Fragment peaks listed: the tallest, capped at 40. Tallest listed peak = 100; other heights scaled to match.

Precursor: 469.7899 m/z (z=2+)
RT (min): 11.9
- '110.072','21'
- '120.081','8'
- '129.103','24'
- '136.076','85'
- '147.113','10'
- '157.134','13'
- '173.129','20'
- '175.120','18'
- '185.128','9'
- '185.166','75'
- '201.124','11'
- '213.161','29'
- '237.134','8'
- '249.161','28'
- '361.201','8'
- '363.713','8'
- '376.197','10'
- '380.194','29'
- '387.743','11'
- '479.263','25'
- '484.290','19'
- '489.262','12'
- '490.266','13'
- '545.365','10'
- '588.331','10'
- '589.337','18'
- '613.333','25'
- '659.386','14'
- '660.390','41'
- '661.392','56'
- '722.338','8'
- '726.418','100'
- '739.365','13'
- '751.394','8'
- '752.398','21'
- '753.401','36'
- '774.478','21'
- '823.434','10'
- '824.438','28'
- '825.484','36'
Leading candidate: IVIEHVTK
Confidence in the match: firm, 99%
Calculated monoisotopic mass: 937.5597 Da
Precursor mass error: +5.9 ppm
Intensity explained: 42%
Backbone bonds with an ion: 5 of 7
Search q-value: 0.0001
Protein: Uncharacterized protein (MMP0432, Q6M040)
Position in protein: 159-166
Organism: Methanococcus maripaludis
Precursor neutral mass: 937.565 Da
Stretches of unproven order: H5-T7
Assigned peaks: 110.07 -> immonium H | 129.10 -> y(1)-18 | 147.11 -> y(1) | 185.17 -> a(2) | 213.16 -> b(2) | 363.71 -> y(6)^2+ | 380.19 -> internal IEH | 479.26 -> internal VIEH | 484.29 -> y(4) | 613.33 -> y(5) | 726.42 -> y(6) | 825.48 -> y(7)

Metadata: Species in the dataset: Nitratidesulfovibrio vulgaris str. Hildenborough and Methanococcus maripaludis S2. Protein digestion was performed with trypsin. These are HCD spectra acquired on Orbitrap Exploris 480.